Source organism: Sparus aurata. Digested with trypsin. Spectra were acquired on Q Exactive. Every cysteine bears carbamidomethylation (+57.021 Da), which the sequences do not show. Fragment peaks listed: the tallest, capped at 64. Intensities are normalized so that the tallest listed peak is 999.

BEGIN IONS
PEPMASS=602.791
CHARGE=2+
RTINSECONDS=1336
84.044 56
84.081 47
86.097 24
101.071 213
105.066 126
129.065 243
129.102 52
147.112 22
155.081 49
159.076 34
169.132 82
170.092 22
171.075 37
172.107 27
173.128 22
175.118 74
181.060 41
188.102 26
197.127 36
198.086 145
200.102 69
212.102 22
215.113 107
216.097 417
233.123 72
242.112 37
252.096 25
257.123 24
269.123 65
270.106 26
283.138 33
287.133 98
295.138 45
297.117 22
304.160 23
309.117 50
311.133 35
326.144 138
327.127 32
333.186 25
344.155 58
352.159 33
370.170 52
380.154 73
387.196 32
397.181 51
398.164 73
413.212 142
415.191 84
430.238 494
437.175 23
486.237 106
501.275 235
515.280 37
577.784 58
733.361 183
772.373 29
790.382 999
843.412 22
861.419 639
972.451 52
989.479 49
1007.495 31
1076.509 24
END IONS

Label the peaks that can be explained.
y1 175.12
y3 333.19
y4 430.24
y5 501.28
y7 733.36
y8 790.38
y9 861.42
y10 989.48
y11 1076.51
b2 129.07
b3 216.10
b4 344.16
b5 415.19
y4-NH3 413.21
y8-H2O 772.37
y9-H2O 843.41
y10-NH3 972.45
y10-H2O^2 486.24
b3-H2O 198.09
b4-H2O 326.14
b4-NH3 327.13
b5-H2O 397.18
b5-NH3 398.16
a2 101.07
a3 188.10
a5 387.20
internal-PG 155.08
internal-AS 159.08
internal-QA-CO 172.11
internal-QA 200.10
internal-QAG 257.12
internal-ASQ-H2O 269.12
internal-ASQ 287.13
immonium Q-NH3 84.04

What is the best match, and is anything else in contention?
GASQAGMTAPGTR
Est. probability: 0.99

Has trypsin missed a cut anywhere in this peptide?
The peptide contains none.

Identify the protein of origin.
Calponin (cnn2, A0A671UK19), residues 212 to 224; the same sequence is also encoded elsewhere (other genes: 1).

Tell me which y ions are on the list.
y1, y3, y4, y5, y7, y8, y9, y10 and y11.

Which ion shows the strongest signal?
The ion y8 accounts for m/z 790.382: the last 8 residues (GMTAPGTR), charge 1+.